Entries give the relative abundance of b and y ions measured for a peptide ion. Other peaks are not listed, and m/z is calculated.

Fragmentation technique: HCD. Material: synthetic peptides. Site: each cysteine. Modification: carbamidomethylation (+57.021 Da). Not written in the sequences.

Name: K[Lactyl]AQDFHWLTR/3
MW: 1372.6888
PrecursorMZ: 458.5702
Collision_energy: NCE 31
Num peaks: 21
175.119 16 y1+
195.129 1 y3++
272.160 26 b2+
276.167 16 y2+
356.698 35 y5++
389.251 35 y3+
400.190 5 b6++
400.219 11 b3+
430.232 34 y6++
487.746 15 y7++
493.230 1 b7++
515.246 16 b4+
549.772 1 b8++
551.775 19 y8++
575.330 100 y4+
587.294 53 y9++
662.314 5 b5+
712.389 20 y5+
799.373 5 b6+
859.457 10 y6+
974.484 20 y7+

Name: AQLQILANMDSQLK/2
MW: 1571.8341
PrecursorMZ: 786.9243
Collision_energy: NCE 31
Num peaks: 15
147.113 100 y1+
200.103 90 b2+
260.197 13 y2+
313.187 61 b3+
388.255 13 y3+
441.246 15 b4+
510.263 1 y9++
721.355 15 y6+
738.451 4 b7+
835.398 40 y7+
906.435 37 y8+
1019.519 78 y9+
1132.603 43 y10+
1185.593 2 b11+
1260.662 2 y11+

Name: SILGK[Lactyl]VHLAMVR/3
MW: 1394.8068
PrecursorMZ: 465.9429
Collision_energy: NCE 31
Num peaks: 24
175.119 30 y1+
201.123 41 b2+
203.118 28 y3++
274.187 1 y2+
286.176 1 b5++
314.207 6 b3+
363.708 16 y6++
371.229 52 b4+
404.240 1 b7++
405.228 4 y3+
413.242 9 y7++
476.265 22 y4+
496.300 1 b9++
513.300 11 y8++
541.811 44 y9++
571.345 4 b5+
589.349 21 y5+
598.353 100 y10++
654.895 1 y11++
726.408 41 y6+
807.472 2 b7+
825.476 26 y7+
1025.592 1 y8+
1082.614 1 y9+

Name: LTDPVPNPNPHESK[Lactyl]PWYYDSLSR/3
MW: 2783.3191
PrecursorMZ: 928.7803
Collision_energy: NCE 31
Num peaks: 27
175.119 100 y1+
215.139 23 b2+
262.151 13 y2+
330.166 21 b3+
375.235 4 y3+
427.219 21 b4+
462.267 31 y4+
526.287 32 b5+
577.294 6 y5+
593.780 28 y9++
740.357 27 y6+
834.436 3 b8+
870.405 9 y13++
903.421 42 y7+
918.931 7 y14++
1024.479 55 y16++
1081.500 10 y17++
1130.027 82 y18++
1162.037 1 b19++
1179.561 4 y19++
1182.590 5 b11+
1186.553 59 y9+
1228.088 7 y20++
1285.601 9 y21++
1336.125 8 y22++
1473.701 8 y11+
1836.855 6 y14+

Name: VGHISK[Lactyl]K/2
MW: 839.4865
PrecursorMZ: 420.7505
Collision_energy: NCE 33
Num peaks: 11
147.113 12 y1+
157.097 1 b2+
294.156 24 b3+
342.706 100 y5++
347.229 22 y2+
347.698 1 b6++
407.240 3 b4+
434.261 56 y3+
494.272 2 b5+
547.345 54 y4+
684.404 14 y5+

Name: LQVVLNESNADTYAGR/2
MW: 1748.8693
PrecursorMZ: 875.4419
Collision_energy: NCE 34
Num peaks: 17
175.119 11 y1+
232.140 5 y2+
242.150 100 b2+
303.178 5 y3+
341.218 49 b3+
440.287 9 b4+
466.241 5 y4+
567.289 29 y5+
682.315 5 y6+
753.353 7 y7+
867.396 9 y8+
954.428 31 y9+
1083.470 19 y10+
1197.513 50 y11+
1310.597 45 y12+
1409.666 26 y13+
1508.734 16 y14+

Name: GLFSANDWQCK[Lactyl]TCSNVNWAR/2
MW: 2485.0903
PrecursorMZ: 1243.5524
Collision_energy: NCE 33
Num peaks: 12
175.119 70 y1+
246.156 62 y2+
318.181 13 b3+
405.213 10 b4+
432.235 74 y3+
546.278 100 y4+
645.347 37 y5+
705.320 14 b7+
759.390 54 y6+
846.422 79 y7+
1896.812 50 y14+
2010.854 18 y15+

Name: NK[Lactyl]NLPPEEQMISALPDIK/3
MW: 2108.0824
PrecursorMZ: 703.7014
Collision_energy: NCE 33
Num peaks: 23
147.113 16 y1+
260.197 45 y2+
315.166 46 b2+
320.177 5 b5++
368.703 5 b6++
375.224 5 y3+
429.209 38 b3+
472.277 100 y4+
497.746 5 b8++
542.293 84 b4+
561.775 4 b9++
585.361 19 y5+
639.346 23 b5+
656.398 20 y6+
743.430 81 y7+
784.405 9 y14++
856.514 41 y8+
865.441 17 b7+
987.554 18 y9+
994.484 12 b8+
1115.613 3 y10+
1122.543 14 b9+
1253.583 7 b10+

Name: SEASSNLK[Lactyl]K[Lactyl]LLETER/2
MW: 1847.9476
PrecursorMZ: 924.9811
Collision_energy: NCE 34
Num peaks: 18
175.119 92 y1+
217.082 62 b2+
288.119 23 b3+
304.162 7 y2+
375.151 5 b4+
405.209 39 y3+
534.252 39 y4+
647.336 43 y5+
689.310 9 b7+
760.420 56 y6+
960.536 100 y7+
1089.542 5 b9+
1160.652 82 y8+
1273.736 32 y9+
1387.779 33 y10+
1474.811 33 y11+
1561.843 14 y12+
1632.880 9 y13+

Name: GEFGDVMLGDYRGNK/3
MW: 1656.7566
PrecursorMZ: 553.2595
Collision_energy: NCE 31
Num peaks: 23
147.113 37 y1+
187.071 100 b2+
261.156 10 y2+
318.177 11 y3+
319.174 22 y5++
334.140 7 b3+
391.161 4 b4+
405.199 18 y7++
461.741 28 y8++
474.278 1 y4+
527.261 50 y9++
576.795 30 y10++
634.309 36 y11++
637.342 18 y5+
662.819 50 y12++
699.311 3 b13++
736.354 60 y13++
752.369 18 y6+
800.875 3 y14++
809.390 82 y7+
922.474 61 y8+
1053.515 49 y9+
1152.583 2 y10+

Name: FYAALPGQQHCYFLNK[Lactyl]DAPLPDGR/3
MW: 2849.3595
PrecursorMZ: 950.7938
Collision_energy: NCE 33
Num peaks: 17
175.119 19 y1+
232.140 72 y2+
311.139 75 b2+
382.176 82 b3+
444.220 52 y4+
453.213 31 b4+
557.304 8 y5+
566.297 5 b5+
654.357 63 y6+
725.394 100 y7+
840.421 33 y8+
1040.537 17 y9+
1094.516 3 y18++
1154.580 33 y10+
1267.664 15 y11+
1414.733 21 y12+
1577.796 17 y13+

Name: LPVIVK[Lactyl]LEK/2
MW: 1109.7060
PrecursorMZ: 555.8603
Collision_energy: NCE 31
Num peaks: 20
147.113 44 y1+
211.144 43 b2+
276.155 15 y2+
295.181 5 y4++
310.213 33 b3+
344.716 2 y5++
361.744 1 b6++
389.239 8 y3+
401.258 1 y6++
423.297 2 b4+
450.792 1 y7++
499.318 100 y8++
522.365 2 b5+
589.356 26 y4+
688.424 46 y5+
722.481 2 b6+
801.508 70 y6+
835.565 2 b7+
900.576 55 y7+
997.629 24 y8+

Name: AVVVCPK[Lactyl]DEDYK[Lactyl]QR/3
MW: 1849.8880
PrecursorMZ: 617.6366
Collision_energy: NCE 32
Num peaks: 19
171.113 100 b2+
175.119 85 y1+
270.181 67 b3+
303.178 21 y2+
333.682 10 y4++
369.250 12 b4+
391.196 3 y5++
503.294 53 y3+
613.288 4 y8++
661.815 83 y9++
666.357 36 y4+
781.384 48 y5+
838.895 1 b13++
840.898 2 y12++
910.427 18 y6+
941.476 1 b8+
1025.453 56 y7+
1225.570 5 y8+
1322.622 28 y9+